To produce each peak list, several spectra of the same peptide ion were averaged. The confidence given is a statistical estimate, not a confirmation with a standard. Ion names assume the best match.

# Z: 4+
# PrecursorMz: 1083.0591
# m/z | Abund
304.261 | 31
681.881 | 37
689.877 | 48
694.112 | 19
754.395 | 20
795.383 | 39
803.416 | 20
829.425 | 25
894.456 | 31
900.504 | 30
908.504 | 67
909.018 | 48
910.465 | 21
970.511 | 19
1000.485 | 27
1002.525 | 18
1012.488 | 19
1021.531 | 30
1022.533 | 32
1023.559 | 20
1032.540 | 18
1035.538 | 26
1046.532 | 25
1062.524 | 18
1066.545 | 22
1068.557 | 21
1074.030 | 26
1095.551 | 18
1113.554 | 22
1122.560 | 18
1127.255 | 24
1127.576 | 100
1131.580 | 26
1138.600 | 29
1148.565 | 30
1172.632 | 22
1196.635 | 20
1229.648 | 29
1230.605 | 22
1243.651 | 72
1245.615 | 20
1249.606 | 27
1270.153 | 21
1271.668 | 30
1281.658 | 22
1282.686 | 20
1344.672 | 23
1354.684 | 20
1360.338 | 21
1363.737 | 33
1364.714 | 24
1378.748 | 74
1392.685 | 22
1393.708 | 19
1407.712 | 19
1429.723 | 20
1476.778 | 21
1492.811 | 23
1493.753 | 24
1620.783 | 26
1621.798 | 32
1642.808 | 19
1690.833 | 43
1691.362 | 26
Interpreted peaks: 1281.658 (y12); 1378.748 (y13); 689.877 (y13^2); 1492.811 (y14); 803.416 (y15^2); 908.504 (y17^2); 1002.525 (y19^2); 1196.635 (y23^2); 1270.153 (y24^2); 1148.565 (y33^3); 829.425 (b8); 1000.485 (b10); 754.395 (b7-H2O); 1230.605 (b12-H2O); 1344.672 (b13-NH3); 909.018 (y17^2 M+1)
Possible peptides:
#1 LTVEDLTGGNFTITN[+0.9840]GGVFGSLMSTPIINPPQSAILGM[+15.9949]HAIK (prob. 0.80)
#2 LTVEDLTGGN[+0.9840]FTITNGGVFGSLMSTPIINPPQSAILGM[+15.9949]HAIK (prob. 0.10)
From protein: Dihydrolipoyllysine-residue succinyltransferase component of 2-oxoglutarate dehydrogenase complex (sucB, P0AFG6)

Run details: Sample source (organism): Escherichia coli. Note that fragmentation was by HCD.